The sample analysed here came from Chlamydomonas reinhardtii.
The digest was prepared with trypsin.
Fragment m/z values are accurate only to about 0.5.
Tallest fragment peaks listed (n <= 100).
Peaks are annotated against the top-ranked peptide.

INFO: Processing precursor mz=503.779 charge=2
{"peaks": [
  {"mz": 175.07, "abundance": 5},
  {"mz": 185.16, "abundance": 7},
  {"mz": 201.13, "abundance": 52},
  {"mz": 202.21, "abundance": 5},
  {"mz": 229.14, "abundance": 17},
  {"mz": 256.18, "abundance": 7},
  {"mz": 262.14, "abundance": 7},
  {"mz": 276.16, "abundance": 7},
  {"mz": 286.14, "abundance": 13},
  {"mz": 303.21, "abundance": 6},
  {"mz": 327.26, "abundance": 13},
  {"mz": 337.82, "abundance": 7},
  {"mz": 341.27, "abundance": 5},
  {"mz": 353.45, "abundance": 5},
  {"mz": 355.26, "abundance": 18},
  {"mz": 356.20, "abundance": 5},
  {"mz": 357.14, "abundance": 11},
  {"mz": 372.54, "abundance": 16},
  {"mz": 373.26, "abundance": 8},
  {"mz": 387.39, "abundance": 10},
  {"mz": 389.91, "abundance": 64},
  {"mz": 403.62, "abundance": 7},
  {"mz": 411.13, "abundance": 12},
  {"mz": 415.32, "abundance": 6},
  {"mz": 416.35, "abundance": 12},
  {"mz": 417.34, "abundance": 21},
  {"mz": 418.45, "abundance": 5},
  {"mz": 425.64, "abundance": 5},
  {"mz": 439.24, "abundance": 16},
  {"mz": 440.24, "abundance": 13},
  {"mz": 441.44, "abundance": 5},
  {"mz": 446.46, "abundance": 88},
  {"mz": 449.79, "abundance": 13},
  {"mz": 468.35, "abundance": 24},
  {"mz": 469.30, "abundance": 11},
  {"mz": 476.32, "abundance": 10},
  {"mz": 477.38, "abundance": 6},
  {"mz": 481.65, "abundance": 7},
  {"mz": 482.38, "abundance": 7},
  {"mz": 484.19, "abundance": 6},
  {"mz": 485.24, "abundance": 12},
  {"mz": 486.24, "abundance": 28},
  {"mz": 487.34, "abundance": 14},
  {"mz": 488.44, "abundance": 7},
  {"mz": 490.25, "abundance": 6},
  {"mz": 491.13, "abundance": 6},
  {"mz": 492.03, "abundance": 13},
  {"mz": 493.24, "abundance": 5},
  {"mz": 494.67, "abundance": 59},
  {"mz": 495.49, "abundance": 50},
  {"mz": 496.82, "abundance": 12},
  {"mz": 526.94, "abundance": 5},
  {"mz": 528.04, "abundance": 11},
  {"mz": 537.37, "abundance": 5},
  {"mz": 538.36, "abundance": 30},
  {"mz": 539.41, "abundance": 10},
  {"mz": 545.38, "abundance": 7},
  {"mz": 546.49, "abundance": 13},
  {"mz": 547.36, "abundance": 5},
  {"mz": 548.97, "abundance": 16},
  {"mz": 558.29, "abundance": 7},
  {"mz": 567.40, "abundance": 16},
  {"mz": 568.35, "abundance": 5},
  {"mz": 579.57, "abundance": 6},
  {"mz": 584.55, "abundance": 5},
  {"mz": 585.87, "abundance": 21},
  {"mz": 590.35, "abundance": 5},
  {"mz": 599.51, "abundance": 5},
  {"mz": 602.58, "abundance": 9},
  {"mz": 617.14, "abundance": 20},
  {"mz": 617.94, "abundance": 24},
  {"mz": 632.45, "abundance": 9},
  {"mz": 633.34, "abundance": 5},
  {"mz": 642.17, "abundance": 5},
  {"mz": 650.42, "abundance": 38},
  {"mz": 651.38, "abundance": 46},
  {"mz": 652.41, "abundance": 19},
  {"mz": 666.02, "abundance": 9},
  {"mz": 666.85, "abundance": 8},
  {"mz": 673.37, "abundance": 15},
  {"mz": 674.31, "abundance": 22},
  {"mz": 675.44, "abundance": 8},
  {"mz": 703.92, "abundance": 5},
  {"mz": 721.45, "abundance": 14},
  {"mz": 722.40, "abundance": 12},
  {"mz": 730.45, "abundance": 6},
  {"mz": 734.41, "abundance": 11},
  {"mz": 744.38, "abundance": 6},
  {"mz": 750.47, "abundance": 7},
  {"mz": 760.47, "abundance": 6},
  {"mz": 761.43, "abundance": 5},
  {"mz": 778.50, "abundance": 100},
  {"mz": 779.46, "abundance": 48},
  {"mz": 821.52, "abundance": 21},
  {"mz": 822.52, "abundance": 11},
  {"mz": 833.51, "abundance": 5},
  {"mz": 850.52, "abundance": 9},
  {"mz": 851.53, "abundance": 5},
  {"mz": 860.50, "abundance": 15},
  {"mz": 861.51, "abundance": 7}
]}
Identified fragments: 201.13: a2, 229.14: b2, 262.14: y2, 286.14: b3, 357.14: b4, 373.26: y3-NH3 or b7++, 389.91: y7++, 446.46: y8++, 476.32: a5, 486.24: b5-H2O, 494.67: precursor-H2O++, 632.45: y5-H2O, 650.42: y5, 721.45: y6, 760.47: y7-H2O, 778.50: y7, 779.46: y7 isotope, 860.50: b8, 861.51: b8 isotope
Ranked matches:
1. DIGAFLKDK (99%)
PTMs: none | Molecular formula: C46H75N11O14 | Calculated mass: 1005.5495 Da | Backbone bonds with an ion: 6 of 8 | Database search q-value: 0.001 | Protein match: Phosphofructokinase domain-containing protein (CHLRE_12g553250v5, A8IYM0) | Position in protein: 410-418 | Species: Chlamydomonas reinhardtii | Observed mass: 1005.543 Da